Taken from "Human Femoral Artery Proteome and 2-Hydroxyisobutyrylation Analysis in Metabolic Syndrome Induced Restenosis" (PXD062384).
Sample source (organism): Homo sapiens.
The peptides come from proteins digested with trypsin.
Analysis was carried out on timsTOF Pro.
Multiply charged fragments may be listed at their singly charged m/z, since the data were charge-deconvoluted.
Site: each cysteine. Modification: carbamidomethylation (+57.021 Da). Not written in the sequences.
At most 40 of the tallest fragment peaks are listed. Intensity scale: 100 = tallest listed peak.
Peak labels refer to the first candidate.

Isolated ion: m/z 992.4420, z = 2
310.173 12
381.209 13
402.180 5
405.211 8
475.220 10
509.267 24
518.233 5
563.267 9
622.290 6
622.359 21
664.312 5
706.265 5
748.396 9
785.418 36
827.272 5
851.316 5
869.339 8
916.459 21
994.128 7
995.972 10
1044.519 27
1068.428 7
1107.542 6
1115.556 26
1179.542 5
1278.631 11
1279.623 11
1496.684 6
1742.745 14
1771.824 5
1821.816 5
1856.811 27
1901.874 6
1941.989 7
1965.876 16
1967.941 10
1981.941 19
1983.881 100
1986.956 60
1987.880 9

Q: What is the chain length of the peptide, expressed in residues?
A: Residue count: 17.

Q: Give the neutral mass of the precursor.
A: That works out to 1982.869 Da: (m/z − 1.00728) × 2.

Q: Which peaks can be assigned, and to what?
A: 310.173 = y2 +YK | 381.209 = y3 +A | 509.267 = y4 +Q | 622.359 = y5 +I | 785.418 = y6 +Y | 916.459 = y7 +M | 1044.519 = y8 +Q | 1115.556 = y9 +A | 1278.631 = y10 +Y | 1742.745 = y14 | 402.180 = b4 | 706.265 = b7 +SGC | 869.339 = b8 +Y | 1068.428 = b10 +AQ | 851.316 = b8-H2O | 1983.881 = p | 405.211 = internal-YIQ

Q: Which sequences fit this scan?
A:
- GAICSGCYAQMYIQAYK	0.99

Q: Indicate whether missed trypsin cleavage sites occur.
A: It has none.

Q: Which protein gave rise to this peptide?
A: Cell migration-inducing and hyaluronan-binding protein (CEMIP, Q8WUJ3), residues 994 to 1010.